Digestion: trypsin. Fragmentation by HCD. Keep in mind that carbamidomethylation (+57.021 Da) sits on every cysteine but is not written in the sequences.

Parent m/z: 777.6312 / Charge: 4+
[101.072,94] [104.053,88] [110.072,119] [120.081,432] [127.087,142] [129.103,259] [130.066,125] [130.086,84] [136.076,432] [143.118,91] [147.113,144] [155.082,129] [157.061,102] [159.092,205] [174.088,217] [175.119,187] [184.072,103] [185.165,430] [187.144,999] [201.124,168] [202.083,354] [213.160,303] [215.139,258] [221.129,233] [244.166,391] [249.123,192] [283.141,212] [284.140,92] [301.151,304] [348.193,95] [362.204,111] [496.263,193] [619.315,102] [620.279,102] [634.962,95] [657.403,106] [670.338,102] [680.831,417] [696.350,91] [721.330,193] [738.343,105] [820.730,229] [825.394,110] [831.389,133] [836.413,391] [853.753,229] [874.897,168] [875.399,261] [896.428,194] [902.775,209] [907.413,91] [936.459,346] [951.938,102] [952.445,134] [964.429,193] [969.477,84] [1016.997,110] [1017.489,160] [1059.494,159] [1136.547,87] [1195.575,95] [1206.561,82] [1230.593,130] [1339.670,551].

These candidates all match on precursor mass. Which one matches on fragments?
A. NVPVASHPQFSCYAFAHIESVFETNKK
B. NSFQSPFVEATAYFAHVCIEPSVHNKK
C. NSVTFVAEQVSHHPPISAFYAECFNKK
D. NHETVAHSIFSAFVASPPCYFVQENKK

C, NSVTFVAEQVSHHPPISAFYAECFNKK.

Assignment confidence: 99%
Fragment ions:
ion	m/z
Q immonium	101.07
H immonium	110.07
F immonium	120.08
y1-H2O	129.10
y1-NH3	130.09
Y immonium	136.08
y1	147.11
a2	174.09
b2-H2O	184.07
b2	202.08
b3-H2O	283.14
b3	301.15
internal VTF	348.19
y5	696.35
y21³⁺	820.73
y6	825.39
b8-NH3	831.39
y14²⁺	836.41
y22³⁺	853.75
y7	896.43
y23³⁺	902.78
y24³⁺	936.46
y25³⁺	969.48
y17²⁺	1017.00
y8	1059.49
y9	1206.56
y21²⁺	1230.59